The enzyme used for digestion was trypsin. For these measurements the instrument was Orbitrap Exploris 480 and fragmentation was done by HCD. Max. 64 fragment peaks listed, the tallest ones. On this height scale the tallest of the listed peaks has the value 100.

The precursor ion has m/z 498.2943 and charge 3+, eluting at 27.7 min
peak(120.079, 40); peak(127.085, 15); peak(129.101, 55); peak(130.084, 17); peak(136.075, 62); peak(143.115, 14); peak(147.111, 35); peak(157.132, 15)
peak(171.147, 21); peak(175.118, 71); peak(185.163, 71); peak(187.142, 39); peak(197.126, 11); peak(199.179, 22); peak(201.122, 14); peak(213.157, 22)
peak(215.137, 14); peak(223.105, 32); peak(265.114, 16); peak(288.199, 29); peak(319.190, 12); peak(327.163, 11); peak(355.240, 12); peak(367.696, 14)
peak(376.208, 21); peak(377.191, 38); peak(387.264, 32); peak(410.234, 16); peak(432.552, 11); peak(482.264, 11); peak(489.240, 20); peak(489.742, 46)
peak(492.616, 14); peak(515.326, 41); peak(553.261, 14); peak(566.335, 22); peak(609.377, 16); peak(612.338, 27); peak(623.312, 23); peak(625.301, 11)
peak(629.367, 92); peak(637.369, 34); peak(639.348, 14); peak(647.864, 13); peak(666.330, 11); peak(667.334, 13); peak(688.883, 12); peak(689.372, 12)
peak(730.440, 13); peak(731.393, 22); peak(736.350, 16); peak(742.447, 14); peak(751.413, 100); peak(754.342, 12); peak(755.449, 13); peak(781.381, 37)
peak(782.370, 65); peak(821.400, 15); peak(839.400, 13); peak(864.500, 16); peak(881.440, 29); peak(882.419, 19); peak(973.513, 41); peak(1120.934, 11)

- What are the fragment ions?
  b7+ (751.413), y5+ (629.367), y1+ (175.118), y4+ (515.326), b6+ (637.369), y3+ (387.264), y2+ (288.199), y5-NH3+ (612.338), b5+ (566.335), b7++ (376.208), a2+ (171.147), a6+ (609.377), b8+ (864.500), b7-NH3++ (367.696), y11-NH3++ (639.348), y6+ (742.447), precursor-NH3+++ (492.616), y11++ (647.864), y12-NH3++ (688.883), b3+ (355.240), b6++ (319.190)

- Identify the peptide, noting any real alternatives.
    VVRPNANINQVLR: 99%